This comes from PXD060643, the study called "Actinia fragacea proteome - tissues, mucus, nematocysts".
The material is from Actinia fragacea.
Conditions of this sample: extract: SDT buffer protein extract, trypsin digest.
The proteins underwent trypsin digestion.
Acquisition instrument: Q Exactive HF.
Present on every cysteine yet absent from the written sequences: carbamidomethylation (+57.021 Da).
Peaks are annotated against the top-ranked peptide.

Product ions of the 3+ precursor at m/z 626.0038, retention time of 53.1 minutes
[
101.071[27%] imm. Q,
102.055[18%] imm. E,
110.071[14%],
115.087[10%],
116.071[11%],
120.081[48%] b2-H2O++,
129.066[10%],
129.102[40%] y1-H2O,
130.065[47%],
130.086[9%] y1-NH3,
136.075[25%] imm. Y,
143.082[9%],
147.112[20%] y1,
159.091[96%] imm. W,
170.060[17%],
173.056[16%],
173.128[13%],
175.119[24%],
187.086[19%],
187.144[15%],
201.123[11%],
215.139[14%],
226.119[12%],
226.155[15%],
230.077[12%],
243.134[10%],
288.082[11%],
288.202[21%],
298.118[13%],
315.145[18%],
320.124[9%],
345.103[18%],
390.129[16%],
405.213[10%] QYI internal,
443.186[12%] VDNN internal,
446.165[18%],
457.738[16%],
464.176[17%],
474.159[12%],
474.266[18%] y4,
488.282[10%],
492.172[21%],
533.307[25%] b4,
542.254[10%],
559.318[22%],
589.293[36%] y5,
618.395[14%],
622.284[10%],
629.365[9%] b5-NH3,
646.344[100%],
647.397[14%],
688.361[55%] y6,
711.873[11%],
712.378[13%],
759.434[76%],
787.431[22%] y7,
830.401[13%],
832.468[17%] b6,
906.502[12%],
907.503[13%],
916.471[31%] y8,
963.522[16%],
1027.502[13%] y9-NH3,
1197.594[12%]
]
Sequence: KQYIIWQEVVDNNVK, probability 0.99
Modifications: none; Theoretical neutral mass: 1874.9890 Da; Error: +0.3 ppm; Share of listed intensity explained: 40%; Residues the ladder does not order: K1-I4, I5-W6, N12-V14